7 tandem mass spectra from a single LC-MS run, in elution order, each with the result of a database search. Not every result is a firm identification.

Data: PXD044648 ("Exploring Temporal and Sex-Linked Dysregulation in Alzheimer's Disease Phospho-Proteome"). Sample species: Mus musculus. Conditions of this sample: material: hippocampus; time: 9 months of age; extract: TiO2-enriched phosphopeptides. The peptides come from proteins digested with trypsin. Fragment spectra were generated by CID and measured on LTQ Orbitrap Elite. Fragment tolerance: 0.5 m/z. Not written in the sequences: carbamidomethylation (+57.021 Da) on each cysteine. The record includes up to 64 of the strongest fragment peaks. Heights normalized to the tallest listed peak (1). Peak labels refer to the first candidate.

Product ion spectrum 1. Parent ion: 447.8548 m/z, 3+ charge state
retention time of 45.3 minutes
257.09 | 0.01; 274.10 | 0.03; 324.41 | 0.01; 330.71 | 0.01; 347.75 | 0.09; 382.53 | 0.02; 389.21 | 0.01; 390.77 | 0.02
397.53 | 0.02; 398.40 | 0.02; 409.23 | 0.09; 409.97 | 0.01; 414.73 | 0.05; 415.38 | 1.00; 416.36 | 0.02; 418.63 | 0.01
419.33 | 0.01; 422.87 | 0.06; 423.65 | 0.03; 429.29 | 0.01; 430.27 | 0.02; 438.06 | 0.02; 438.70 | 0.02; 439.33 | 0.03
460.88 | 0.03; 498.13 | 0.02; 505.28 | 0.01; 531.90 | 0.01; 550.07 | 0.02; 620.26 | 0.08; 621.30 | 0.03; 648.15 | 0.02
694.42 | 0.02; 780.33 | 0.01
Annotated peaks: {"498.13": "y4", "347.75": "y6(2+)", "460.88": "y8(2+)", "422.87": "b7(2+)", "415.38": "parent-98(3+)"}
Possible identities:
1. S[Phospho]SS[Phospho]PEPVTHLK 0.45
2. SS[Phospho]S[Phospho]PEPVTHLK 0.30
3. S[Phospho]S[Phospho]SPEPVTHLK 0.10
Measured neutral mass: 1340.543 Da

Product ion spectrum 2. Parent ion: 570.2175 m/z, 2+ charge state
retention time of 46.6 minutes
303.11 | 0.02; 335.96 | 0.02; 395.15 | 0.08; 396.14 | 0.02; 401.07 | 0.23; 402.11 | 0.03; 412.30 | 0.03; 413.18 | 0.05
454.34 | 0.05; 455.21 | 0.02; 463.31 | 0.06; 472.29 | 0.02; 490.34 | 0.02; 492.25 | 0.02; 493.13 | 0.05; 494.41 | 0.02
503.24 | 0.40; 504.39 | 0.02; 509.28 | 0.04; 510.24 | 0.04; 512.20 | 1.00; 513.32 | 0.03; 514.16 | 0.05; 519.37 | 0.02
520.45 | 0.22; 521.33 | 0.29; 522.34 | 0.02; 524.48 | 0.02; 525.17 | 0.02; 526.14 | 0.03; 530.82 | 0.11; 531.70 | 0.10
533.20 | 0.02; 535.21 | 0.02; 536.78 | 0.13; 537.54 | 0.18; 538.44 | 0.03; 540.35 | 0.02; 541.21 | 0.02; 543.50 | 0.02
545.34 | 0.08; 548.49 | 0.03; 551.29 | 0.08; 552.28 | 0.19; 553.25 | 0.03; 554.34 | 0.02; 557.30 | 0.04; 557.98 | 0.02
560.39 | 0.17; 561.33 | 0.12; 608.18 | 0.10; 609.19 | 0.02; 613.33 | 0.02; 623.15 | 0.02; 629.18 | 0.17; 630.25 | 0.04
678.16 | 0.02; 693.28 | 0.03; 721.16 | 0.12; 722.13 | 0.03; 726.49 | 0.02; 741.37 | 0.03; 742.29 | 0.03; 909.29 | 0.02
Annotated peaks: {"401.07": "y3", "514.16": "y4", "629.18": "y5", "303.11": "y3-98", "413.18": "b4-98", "493.13": "b4-18", "608.18": "b5-18", "721.16": "b6-18", "521.33": "parent-98(2+)", "402.11": "y3 isotope", "609.19": "b5-18 isotope", "630.25": "y5 isotope", "722.13": "b6-18 isotope"}
Possible identities:
1. ETS[Phospho]LDIS[Phospho]SK 0.65
2. ETS[Phospho]LDISS[Phospho]K 0.15
3. ET[Phospho]SLDIS[Phospho]SK 0.15
Measured neutral mass: 1138.420 Da

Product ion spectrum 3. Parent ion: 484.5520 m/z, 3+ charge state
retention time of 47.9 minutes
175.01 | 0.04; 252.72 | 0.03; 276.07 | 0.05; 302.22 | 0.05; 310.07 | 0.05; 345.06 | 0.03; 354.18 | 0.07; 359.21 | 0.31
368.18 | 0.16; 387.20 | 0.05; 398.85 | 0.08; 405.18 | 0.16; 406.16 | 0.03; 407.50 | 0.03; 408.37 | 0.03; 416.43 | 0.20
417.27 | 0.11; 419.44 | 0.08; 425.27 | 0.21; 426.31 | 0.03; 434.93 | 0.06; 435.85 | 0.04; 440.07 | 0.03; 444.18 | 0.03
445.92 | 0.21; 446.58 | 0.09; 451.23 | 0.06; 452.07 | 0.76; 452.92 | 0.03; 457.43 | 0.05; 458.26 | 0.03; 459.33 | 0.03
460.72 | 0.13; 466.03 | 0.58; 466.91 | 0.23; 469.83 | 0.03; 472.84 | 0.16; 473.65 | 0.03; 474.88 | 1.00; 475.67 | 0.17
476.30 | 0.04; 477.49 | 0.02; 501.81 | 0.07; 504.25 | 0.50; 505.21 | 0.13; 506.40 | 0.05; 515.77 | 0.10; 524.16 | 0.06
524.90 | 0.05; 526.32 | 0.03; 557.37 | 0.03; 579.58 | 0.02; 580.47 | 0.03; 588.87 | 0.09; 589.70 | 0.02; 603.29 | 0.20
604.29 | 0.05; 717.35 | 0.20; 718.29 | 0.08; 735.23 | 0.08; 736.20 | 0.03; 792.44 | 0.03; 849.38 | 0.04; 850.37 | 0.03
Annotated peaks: {"276.07": "y2", "405.18": "y3", "504.25": "y4", "603.29": "y5", "717.35": "y6", "359.21": "y6(2+)", "175.01": "b2", "735.23": "b6", "368.18": "b6(2+)", "849.38": "b7", "425.27": "b7(2+)", "474.88": "b8(2+)", "588.87": "b10(2+)", "387.20": "y3-18", "452.07": "parent-98(3+)", "406.16": "y3 isotope", "505.21": "y4 isotope", "718.29": "y6 isotope", "736.20": "b6 isotope"}
Possible identities:
1. SSHET[Phospho]LNVVEEK 0.35
2. S[Phospho]SHETLNVVEEK 0.35
3. SS[Phospho]HETLNVVEEK 0.25
Measured neutral mass: 1450.634 Da

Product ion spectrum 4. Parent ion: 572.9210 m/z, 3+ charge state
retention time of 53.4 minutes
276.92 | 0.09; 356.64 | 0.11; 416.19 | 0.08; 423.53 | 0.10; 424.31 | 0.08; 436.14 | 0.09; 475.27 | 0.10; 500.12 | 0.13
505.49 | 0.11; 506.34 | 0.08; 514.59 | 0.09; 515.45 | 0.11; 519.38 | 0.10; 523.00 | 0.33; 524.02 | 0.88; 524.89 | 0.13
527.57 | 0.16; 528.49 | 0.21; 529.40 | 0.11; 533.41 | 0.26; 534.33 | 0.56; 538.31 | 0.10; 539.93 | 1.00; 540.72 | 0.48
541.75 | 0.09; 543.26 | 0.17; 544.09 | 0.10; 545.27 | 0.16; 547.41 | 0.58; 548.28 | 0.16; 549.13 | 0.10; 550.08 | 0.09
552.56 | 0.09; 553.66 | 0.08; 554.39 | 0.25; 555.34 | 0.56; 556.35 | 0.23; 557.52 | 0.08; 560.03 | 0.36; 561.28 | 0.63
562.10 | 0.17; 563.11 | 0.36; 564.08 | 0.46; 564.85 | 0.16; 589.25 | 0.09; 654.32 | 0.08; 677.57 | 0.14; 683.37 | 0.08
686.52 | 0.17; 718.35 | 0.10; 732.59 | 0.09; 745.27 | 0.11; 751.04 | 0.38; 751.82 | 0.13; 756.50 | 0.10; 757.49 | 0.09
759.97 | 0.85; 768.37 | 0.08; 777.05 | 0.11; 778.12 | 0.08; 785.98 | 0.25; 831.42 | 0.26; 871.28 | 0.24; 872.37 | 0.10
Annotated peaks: {"756.50": "y6", "871.28": "y7", "436.14": "y7(2+)", "500.12": "y8(2+)", "759.97": "y12(2+)", "475.27": "b4", "589.25": "b5", "718.35": "b6", "538.31": "b9(2+)", "785.98": "b13(2+)", "686.52": "y11(2+) or b12-98(2+)", "539.93": "parent-98(3+)", "872.37": "y7 isotope"}
Possible identities:
1. VVFENEQDNNS[Phospho]LTK 0.70
2. VVFENEQDNNSLT[Phospho]K 0.30
Measured neutral mass: 1715.741 Da

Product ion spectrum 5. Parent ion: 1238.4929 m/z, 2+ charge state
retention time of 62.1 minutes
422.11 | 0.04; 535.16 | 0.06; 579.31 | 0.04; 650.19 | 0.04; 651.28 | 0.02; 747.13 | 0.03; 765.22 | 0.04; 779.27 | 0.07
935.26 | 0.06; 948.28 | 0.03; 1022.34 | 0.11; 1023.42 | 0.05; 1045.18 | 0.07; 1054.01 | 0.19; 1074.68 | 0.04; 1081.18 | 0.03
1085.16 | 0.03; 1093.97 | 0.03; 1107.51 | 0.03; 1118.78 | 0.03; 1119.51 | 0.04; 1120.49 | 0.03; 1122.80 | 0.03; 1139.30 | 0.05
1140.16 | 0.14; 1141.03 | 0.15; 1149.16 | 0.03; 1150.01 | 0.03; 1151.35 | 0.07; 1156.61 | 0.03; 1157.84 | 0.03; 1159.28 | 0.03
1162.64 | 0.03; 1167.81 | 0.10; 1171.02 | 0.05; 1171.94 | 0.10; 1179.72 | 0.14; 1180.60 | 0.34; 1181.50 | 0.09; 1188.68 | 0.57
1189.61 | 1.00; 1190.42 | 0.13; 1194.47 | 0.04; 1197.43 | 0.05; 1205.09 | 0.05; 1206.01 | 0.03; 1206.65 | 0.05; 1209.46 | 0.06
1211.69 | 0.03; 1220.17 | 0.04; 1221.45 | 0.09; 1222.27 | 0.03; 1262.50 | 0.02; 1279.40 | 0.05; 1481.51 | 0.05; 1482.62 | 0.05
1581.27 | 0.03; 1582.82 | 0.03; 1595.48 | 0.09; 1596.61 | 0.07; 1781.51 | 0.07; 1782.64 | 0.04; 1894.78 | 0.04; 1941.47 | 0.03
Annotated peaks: {"422.11": "y3", "535.16": "y4", "650.19": "y5", "779.27": "y6", "935.26": "y8", "1022.34": "y9", "1151.35": "y10", "1279.40": "y11", "1481.51": "y13", "1595.48": "y14", "1781.51": "y16", "1894.78": "y17", "1054.01": "y19(2+)", "1197.43": "b11", "1941.47": "b18", "1262.50": "y11-17", "1189.61": "parent-98(2+)", "1023.42": "y9 isotope", "1482.62": "y13 isotope", "1596.61": "y14 isotope", "1782.64": "y16 isotope"}
Possible identities:
1. S[Phospho]SDPDLSVNSDQESGVEDLSCR 0.80
2. SS[Phospho]DPDLSVNSDQESGVEDLSCR 0.20
Measured neutral mass: 2474.971 Da

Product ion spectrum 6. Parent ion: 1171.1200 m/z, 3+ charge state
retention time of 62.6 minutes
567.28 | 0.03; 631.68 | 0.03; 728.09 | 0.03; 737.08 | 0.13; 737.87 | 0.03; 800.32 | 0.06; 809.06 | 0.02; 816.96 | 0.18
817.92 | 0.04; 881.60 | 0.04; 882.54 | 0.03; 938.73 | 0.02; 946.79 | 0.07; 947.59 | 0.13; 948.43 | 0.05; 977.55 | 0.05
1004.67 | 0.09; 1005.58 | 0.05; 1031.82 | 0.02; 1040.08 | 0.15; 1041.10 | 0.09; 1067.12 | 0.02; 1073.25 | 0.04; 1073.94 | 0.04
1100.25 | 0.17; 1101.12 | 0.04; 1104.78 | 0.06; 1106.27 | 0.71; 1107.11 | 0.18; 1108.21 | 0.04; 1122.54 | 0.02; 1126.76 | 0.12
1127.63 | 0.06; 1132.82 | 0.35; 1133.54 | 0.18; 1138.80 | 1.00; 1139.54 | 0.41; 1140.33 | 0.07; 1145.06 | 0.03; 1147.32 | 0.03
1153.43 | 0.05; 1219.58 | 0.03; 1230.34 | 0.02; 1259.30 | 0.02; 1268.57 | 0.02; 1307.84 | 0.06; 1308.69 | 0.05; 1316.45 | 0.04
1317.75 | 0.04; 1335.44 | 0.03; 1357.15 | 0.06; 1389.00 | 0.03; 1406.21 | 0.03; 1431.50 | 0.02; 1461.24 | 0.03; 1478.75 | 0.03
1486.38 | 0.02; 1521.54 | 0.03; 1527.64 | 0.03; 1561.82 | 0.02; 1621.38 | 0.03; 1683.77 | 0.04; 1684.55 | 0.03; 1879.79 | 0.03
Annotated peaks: {"977.55": "y9", "1133.54": "y10", "567.28": "y10(2+)", "816.96": "y14(2+)", "881.60": "y15(2+)", "1004.67": "y17(2+)", "1040.08": "y18(2+)", "1478.75": "y25(2+)", "800.32": "b7", "1879.79": "b16", "1316.45": "b22(2+)", "1431.50": "b24(2+)", "1335.44": "b12-98", "1521.54": "b14-98", "737.08": "y13(2+) or y19(3+)", "1138.80": "parent-98(3+)"}
Possible identities:
1. VPTEEEDGS[Phospho]S[Phospho]LEADMECPNQRPTESSDVDK 0.80
2. VPT[Phospho]EEEDGSS[Phospho]LEADMECPNQRPTESSDVDK 0.10
Measured neutral mass: 3510.338 Da

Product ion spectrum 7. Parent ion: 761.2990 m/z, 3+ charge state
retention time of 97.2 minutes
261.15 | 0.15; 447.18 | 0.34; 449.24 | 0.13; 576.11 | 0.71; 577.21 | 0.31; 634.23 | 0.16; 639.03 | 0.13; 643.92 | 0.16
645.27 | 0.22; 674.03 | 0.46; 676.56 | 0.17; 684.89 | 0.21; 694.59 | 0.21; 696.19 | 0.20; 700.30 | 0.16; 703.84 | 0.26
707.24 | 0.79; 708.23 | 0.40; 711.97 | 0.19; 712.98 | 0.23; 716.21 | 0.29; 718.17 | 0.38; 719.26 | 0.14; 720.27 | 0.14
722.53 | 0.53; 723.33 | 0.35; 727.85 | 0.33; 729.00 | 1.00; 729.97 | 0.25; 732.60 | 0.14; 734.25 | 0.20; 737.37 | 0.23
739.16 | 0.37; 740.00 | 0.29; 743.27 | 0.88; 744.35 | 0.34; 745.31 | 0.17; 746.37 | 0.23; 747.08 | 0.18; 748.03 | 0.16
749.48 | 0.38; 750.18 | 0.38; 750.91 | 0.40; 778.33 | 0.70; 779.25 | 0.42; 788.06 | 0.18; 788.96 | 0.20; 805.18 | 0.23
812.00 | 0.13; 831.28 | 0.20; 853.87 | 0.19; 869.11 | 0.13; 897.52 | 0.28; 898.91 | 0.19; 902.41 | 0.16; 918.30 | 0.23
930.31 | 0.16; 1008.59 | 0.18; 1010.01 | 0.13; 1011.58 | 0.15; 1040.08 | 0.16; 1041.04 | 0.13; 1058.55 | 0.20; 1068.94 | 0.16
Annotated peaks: {"261.15": "y3", "447.18": "y4", "707.24": "y6", "778.33": "y7", "634.23": "y11(2+)", "718.17": "y13(2+)", "674.03": "b5", "696.19": "b12(2+)", "853.87": "b15(2+)", "1011.58": "b17(2+)", "1040.08": "b18(2+)", "750.18": "b7-98", "703.84": "b13-98(2+)", "739.16": "b14-98(2+)", "576.11": "b5-98 or y5", "918.30": "b9-98 or b16(2+)", "729.00": "parent-98(3+)", "708.23": "y6 isotope", "779.25": "y7 isotope"}
Possible identities:
1. S[Phospho]PES[Phospho]LSSPAMEDLAMEWGGK 0.35
2. S[Phospho]PESLSS[Phospho]PAMEDLAMEWGGK 0.25
3. S[Phospho]PESLS[Phospho]SPAMEDLAMEWGGK 0.10
4. SPES[Phospho]LSS[Phospho]PAMEDLAMEWGGK 0.10
Measured neutral mass: 2280.875 Da